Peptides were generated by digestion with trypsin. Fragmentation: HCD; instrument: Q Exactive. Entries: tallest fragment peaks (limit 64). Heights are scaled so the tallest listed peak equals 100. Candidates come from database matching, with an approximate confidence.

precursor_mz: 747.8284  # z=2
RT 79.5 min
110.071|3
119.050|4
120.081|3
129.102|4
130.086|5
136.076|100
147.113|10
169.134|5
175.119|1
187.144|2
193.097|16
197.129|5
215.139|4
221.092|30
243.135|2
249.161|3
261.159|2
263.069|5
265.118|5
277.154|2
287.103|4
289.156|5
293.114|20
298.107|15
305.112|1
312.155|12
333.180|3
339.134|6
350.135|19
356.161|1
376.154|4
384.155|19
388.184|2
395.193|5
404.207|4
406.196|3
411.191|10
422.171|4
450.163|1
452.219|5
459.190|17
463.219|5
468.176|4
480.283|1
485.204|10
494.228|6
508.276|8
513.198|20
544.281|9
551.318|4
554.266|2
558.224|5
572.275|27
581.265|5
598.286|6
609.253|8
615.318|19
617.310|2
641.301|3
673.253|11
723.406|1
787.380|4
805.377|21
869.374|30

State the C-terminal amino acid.
K, that is, lysine.

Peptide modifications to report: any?
Yes. The peptide carries the following: oxidation on M9 and trioxidation on C11.

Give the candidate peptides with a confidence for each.
YGYEIPVDM(+15.99)LC(+47.98)K
Est. probability: 90%

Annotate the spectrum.
imm. Y	136.076
y7	869.374
b2	221.092
internal PVDM(+15.99)L	572.275
y7-CH4SO	805.377
b4	513.198
internal YE	293.114
b3	384.155
internal GYE	350.135
internal PVDM(+15.99)	459.190
a2	193.097
y2	298.107
internal PVD	312.155
y5	673.253
a4	485.204
y1	147.113
y3	411.191
y5-CH4SO	609.253
y4-CH4SO	494.228
y4	558.224
internal YE-CO	265.118
internal GYEI	463.219
internal PV-CO	169.134
y1-NH3	130.086
internal DM(+15.99)	263.069
internal PV	197.129
internal EI-CO	215.139
internal DM(+15.99)L	376.154
y1-H2O	129.102
internal YEI	406.196
internal EI	243.135
internal YEI-H2O	388.184
a3	356.161